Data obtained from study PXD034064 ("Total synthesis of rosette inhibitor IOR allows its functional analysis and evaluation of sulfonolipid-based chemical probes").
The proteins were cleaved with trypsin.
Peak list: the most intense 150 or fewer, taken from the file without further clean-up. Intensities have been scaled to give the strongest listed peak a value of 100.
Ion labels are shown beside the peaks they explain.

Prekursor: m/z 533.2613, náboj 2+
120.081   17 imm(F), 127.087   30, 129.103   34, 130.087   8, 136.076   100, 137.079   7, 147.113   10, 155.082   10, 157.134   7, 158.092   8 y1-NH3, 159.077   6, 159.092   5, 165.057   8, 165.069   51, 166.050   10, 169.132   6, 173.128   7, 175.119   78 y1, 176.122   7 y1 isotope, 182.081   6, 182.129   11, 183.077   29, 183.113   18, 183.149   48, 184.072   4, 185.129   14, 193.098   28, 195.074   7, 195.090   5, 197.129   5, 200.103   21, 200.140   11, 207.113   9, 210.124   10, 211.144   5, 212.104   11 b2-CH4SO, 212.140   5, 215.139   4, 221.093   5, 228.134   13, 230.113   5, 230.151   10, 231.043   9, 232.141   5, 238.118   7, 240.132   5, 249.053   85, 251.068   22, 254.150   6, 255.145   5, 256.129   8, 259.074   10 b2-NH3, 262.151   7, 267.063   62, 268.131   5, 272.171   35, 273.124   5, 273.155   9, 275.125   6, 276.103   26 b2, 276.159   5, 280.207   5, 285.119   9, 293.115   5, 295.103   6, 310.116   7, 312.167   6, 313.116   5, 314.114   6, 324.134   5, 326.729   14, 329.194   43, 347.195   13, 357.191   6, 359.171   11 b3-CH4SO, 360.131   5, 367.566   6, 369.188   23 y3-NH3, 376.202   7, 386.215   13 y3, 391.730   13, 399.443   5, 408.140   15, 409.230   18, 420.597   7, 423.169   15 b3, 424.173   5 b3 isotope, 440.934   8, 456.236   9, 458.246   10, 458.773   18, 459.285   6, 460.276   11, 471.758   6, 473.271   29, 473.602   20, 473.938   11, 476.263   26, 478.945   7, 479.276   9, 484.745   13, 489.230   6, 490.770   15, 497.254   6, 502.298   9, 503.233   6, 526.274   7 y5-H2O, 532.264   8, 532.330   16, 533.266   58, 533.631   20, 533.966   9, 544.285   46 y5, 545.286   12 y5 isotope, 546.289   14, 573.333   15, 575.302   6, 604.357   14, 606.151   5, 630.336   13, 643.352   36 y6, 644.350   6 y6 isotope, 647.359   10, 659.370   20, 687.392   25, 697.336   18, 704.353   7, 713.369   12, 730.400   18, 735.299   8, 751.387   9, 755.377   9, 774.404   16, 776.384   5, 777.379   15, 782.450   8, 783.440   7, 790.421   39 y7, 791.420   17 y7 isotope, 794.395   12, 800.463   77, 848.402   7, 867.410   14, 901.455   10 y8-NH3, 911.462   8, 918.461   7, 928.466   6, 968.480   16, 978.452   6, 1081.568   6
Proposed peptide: M(+15.99)QFVGTPNR, 0.99
Formula: C45H72N14O14S; Theoretical neutral mass: 1064.5073 Da; Precursor error: +0.7 ppm; Intensity explained: 18%; Bond coverage: 5 of 8; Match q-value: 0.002; Organism: Salpingoeca rosetta; Precursor neutral mass: 1064.508 Da; Order not shown by the fragments: M1-Q2, G5-T6, P7-N8